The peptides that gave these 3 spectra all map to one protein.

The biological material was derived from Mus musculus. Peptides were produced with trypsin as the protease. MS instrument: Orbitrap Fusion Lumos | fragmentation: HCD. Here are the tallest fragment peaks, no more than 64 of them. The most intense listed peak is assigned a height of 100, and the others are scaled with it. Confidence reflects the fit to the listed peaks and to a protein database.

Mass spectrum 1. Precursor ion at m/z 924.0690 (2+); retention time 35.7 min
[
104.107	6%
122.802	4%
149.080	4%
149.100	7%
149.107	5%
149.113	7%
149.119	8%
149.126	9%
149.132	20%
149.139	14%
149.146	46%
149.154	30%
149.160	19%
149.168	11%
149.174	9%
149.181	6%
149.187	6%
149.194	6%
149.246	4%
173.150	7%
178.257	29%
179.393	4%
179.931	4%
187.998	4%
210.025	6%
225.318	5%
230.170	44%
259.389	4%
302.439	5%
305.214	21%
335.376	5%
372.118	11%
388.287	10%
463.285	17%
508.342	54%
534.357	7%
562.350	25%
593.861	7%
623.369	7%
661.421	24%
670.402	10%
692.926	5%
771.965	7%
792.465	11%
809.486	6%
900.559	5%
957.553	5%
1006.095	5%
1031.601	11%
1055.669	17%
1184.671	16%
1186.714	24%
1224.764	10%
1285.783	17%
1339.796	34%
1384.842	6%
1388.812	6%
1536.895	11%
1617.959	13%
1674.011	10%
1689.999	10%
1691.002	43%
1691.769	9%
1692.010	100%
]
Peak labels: y(2) = 508.342; b(7) = 1339.796; b(3) = 562.350; b(4) = 661.421; y(5) = 1186.714; tag ion = 305.214; y(4) = 1055.669; b(2) = 463.285; y(6) = 1285.783; b(5) = 792.465; b(7)²⁺ = 670.402; b(6) = 1224.764; y(3) = 623.369; y(5)²⁺ = 593.861; a(3) = 534.357; y(7) = 1384.842; y(7)²⁺ = 692.926
Best candidate: [TMTpro]-GTVVMK[TMTpro]DGK[TMTpro]
P(correct): 0.99

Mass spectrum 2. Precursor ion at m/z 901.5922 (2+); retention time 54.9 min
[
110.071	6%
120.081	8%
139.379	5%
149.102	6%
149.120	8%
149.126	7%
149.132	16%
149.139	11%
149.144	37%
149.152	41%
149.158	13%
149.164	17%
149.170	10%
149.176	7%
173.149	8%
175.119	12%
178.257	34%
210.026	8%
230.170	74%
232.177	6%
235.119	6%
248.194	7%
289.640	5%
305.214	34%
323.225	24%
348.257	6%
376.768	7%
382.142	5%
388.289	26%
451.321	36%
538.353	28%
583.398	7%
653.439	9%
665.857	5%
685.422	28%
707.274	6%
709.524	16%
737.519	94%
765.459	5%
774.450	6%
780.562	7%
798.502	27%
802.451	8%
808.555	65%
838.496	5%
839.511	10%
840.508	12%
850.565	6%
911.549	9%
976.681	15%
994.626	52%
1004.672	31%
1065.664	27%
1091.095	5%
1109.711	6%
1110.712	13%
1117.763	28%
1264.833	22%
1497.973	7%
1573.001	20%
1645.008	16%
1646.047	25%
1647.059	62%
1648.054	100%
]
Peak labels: b(1) = 737.519; b(2) = 808.555; y(6) = 994.626; y(1) = 451.321; tag ion = 305.214; b(4) = 1004.672; b(5) = 1117.763; y(3) = 685.422; y(2) = 538.353; y(4) = 798.502; y(7) = 1065.664; b(6) = 1264.833; a(1) = 709.524; a(4) = 976.681; F immonium = 120.081; a(2) = 780.562
Best candidate: [TMTpro]-K[TMTpro]APVLFSK[TMTpro]
P(correct): 0.99

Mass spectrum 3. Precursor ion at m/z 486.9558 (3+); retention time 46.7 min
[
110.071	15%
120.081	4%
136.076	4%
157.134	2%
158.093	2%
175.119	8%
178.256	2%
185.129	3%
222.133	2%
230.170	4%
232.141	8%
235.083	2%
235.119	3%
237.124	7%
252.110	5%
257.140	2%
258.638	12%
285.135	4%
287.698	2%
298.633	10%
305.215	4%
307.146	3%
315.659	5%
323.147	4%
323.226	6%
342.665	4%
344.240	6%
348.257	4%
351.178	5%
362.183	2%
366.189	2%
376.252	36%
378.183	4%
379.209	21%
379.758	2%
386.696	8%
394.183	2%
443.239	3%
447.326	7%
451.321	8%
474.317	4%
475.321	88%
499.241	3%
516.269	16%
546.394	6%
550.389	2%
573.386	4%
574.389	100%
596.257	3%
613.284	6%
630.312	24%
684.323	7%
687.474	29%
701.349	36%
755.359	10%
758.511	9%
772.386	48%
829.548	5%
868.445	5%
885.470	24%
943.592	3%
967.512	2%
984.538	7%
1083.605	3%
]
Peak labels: b(3) = 574.389; b(2) = 475.321; y(7) = 772.386; y(6) = 701.349; b(1) = 376.252; b(4) = 687.474; y(5) = 630.312; y(8) = 885.470; y(3) = 379.209; y(4) = 516.269; H immonium = 110.071; y(4)²⁺ = 258.638; y(7)-NH3 = 755.359; b(5) = 758.511; y(1) = 175.119; y(2) = 232.141; y(7)²⁺ = 386.696; y(9) = 984.538; y(6)-NH3 = 684.323; a(2) = 447.326; y(5)-NH3 = 613.284; a(3) = 546.394; y(8)-NH3 = 868.445; y(5)²⁺ = 315.659; y(6)²⁺ = 351.178; b(6) = 829.548; NH internal = 252.110; tag ion = 305.215; HF internal = 285.135; ANH internal = 323.147; y(6)-NH3²⁺ = 342.665; a(1) = 348.257; F immonium = 120.081; y(7)-NH3²⁺ = 378.183; y(5)-NH3²⁺ = 307.146; y(10) = 1083.605; b(7) = 943.592; LA internal = 185.129; y(8)²⁺ = 443.239; y(4)-NH3 = 499.241; y(3)-NH3 = 362.183; HF-CO internal = 257.140; AANH internal = 394.183; y(1)-NH3 = 158.093; LA-CO internal = 157.134; y(9)-NH3 = 967.512
Best candidate: [TMTpro]-AVVLAANHFGR
P(correct): 0.99

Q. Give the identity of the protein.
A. NAD(P) transhydrogenase, mitochondrial (Nnt, Q61941).

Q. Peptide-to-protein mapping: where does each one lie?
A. AVVLAANHFGR (203-213), KAPVLFSK (324-331), GTVVMKDGK (425-433).

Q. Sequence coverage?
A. 28 of 1086 residues (3%).